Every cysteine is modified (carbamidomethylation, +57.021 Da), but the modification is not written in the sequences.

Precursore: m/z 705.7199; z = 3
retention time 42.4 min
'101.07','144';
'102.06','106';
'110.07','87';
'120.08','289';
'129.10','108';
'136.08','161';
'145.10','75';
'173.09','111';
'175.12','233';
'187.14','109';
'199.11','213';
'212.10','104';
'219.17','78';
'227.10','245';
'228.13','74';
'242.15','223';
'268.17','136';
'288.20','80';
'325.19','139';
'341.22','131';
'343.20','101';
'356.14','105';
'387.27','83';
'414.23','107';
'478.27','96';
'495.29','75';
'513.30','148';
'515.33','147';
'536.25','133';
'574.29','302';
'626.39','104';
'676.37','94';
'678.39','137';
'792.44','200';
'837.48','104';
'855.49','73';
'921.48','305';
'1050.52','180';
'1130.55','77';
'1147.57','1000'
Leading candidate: ATLQVLQTLPEENYQVLR
Estimated confidence: 99%
Mods: none
Error: +0.3 ppm
Source protein: Rho GTPase-activating protein 1 (ARHGAP1, Q07960)
Neutral mass: 2114.138 Da
Matched peaks: [(101.07, "Q immonium"), (102.06, "E immonium"), (136.08, "Y immonium"), (145.10, "a2"), (173.09, "b2"), (175.12, "y1"), (199.11, "internal PE-28"), (227.10, "internal PE"), (228.13, "internal QV"), (242.15, "internal LQ"), (268.17, "b3-18"), (288.20, "y2"), (325.19, "internal TLQ-18"), (341.22, "internal LQV"), (343.20, "internal TLQ"), (356.14, "internal PEE"), (387.27, "y3"), (414.23, "b4"), (495.29, "b5-18"), (513.30, "b5"), (515.33, "y4"), (574.29, "y9(2+)"), (626.39, "b6"), (678.39, "y5"), (792.44, "y6"), (837.48, "b8-18"), (855.49, "b8"), (921.48, "y7"), (1050.52, "y8"), (1130.55, "y9-17"), (1147.57, "y9")]

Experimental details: Sample source (organism): Homo sapiens. Experimental condition: run type: fraction series; strain: MHCC97H; material: cells; health: hepatocellular carcinoma; method: Q Exactive, data-dependent LC-MS/MS. Acquired with HCD fragmentation.